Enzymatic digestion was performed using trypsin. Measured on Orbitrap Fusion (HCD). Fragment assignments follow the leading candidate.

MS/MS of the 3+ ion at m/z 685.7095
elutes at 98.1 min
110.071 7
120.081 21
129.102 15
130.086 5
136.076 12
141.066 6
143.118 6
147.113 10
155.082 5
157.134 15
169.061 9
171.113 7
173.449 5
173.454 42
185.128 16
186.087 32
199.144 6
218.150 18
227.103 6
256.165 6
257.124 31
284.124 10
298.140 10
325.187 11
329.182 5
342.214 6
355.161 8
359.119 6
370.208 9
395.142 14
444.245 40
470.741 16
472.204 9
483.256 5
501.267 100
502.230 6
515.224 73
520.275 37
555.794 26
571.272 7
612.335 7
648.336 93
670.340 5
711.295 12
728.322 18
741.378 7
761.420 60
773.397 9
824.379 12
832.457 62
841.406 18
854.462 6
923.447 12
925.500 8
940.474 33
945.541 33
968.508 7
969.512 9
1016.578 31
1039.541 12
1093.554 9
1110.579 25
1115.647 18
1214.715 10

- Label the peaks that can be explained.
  [(147.11, "y1+"), (218.15, "y2+"), (444.25, "y4+"), (501.27, "y5+"), (648.34, "y6+"), (761.42, "y7+"), (832.46, "y8+"), (945.54, "y9+"), (1016.58, "y10+"), (1115.65, "y11+"), (1214.72, "y12+"), (186.09, "b2+"), (257.12, "b3+"), (370.21, "b4+"), (728.32, "b7+"), (841.41, "b8+"), (940.47, "b9+"), (1039.54, "b10+"), (1110.58, "b11+"), (129.10, "y1-H2O+"), (130.09, "y1-NH3+"), (329.18, "y3-H2O+"), (483.26, "y5-H2O+"), (169.06, "b2-NH3+"), (711.30, "b7-NH3+"), (824.38, "b8-NH3+"), (923.45, "b9-NH3+"), (1093.55, "b11-NH3+"), (342.21, "a4+"), (143.12, "int. VA-CO"), (155.08, "int. GP"), (157.13, "int. AI-CO"), (171.11, "int. VA"), (185.13, "int. AI"), (199.14, "int. VV"), (227.10, "int. PE"), (256.17, "int. ALA"), (284.12, "int. GPE"), (298.14, "int. PEA"), (355.16, "int. GPEA"), (359.12, "int. DNE"), (472.20, "int. IDNE"), (120.08, "imm. F")]

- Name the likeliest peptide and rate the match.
  ANAIDNEIVVALALFGPEAK
Conf.: very high

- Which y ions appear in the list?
  y1, y2, y4, y5, y6, y7, y8, y9, y10, y11 and y12.

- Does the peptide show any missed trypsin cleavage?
  None were missed.